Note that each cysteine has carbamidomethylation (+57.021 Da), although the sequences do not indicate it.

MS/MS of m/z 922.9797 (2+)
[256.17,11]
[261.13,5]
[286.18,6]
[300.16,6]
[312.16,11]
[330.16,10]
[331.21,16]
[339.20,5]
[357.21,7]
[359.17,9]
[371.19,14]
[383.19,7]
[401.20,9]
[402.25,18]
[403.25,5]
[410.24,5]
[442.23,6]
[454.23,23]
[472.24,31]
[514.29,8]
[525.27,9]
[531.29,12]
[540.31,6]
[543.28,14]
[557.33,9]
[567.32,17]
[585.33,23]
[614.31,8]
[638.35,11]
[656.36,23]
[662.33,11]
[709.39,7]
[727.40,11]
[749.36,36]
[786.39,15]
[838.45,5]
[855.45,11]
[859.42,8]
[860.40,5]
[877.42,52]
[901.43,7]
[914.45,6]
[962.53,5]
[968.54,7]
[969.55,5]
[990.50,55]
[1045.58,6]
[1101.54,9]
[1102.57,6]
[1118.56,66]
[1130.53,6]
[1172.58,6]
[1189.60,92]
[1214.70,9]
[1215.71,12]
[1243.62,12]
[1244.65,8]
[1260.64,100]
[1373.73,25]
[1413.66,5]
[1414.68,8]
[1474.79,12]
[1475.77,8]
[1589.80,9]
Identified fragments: {"b3": 256.17, "TLA internal": 286.18, "ALD internal": 300.16, "LDT-H2O internal": 312.16, "LDT internal": 330.16, "y3": 331.21, "TLAA internal": 357.21, "b4": 371.19, "ALDT internal": 401.20, "y4": 402.25, "b5-H2O": 454.23, "b5": 472.24, "y5": 531.29, "a6": 557.33, "b6-H2O": 567.32, "b6": 585.33, "b7-H2O": 638.35, "b7": 656.36, "y6": 662.33, "b8-H2O": 709.39, "b8": 727.40, "y7": 749.36, "y15-H2O^2": 786.39, "b9": 855.45, "y8-H2O": 859.42, "y8-NH3": 860.40, "y8": 877.42, "b10": 968.54, "y9": 990.50, "y10-NH3": 1101.54, "y10": 1118.56, "y11-NH3": 1172.58, "y11": 1189.60, "y12-NH3": 1243.62, "y12": 1260.64, "y13": 1373.73, "y14": 1474.79, "y15": 1589.80}
Suggested sequence: AALDTLAAQLQSMEAVGR - 0.99
Mass error: -0.7 ppm; Share of listed intensity explained: 81%; Cleavages seen: 13 of 17; Source protein: histidine kinase (MXAN_4432, Q1D420); Taxon: Myxococcus xanthus

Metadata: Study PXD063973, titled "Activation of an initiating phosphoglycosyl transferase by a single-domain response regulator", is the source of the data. Sample from Myxococcus xanthus DK 1622. Experimental condition: strain: DK1622 background; material: cells. Enzymatic digestion was performed using trypsin. How were the spectra acquired? On Orbitrap Exploris 480, using HCD.